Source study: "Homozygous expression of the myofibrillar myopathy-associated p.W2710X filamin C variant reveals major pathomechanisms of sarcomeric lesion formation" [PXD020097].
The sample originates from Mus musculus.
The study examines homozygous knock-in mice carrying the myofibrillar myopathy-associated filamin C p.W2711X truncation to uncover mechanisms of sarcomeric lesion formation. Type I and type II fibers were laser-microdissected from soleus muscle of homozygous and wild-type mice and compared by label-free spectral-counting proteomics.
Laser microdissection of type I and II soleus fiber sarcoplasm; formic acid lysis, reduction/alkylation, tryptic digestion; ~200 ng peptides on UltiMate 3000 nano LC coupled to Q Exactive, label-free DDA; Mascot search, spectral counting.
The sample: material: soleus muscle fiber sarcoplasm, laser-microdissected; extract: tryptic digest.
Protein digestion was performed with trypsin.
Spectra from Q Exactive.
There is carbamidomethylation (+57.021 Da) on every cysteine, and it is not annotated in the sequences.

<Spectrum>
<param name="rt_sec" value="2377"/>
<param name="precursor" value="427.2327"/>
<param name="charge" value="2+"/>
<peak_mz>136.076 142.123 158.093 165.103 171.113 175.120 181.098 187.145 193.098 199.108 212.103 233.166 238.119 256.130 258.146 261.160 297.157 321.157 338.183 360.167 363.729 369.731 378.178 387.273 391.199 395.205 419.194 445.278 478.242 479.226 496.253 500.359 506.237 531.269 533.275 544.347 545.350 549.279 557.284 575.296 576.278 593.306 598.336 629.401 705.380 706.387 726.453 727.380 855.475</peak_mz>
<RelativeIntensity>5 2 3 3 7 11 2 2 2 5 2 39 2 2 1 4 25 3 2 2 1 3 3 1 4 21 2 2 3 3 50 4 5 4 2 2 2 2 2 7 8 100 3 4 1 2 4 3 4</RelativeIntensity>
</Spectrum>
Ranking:
  FLPTGYR - near certain
Modifications: none
Elemental formula: C41H60N10O10
Mass error: +1.7 ppm
Intensity explained: 82%
Bonds covered: 6 of 6
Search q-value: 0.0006
Source protein: Nebulin (Neb, A0A571BF58)
Position in protein: 5680-5686
Protein's organism: Mus musculus
Precursor neutral mass: 852.451 Da
Explained peaks: imm. Y 136.076, y1-NH3 158.093, internal-PT-CO 171.113, y1 175.120, internal-PT-H2O 181.098, internal-PT 199.108, a2 233.166, internal-PTG-H2O 238.119, internal-PTG 256.130, b2 261.160, y5^2 297.157, y2-NH3 321.157, y2 338.183, y3-NH3 378.178, y3 395.205, internal-PTGY 419.194, y4-H2O 478.242, y4-NH3 479.226, y4 496.253, y5-H2O 575.296, y5-NH3 576.278, y5 593.306, y6 706.387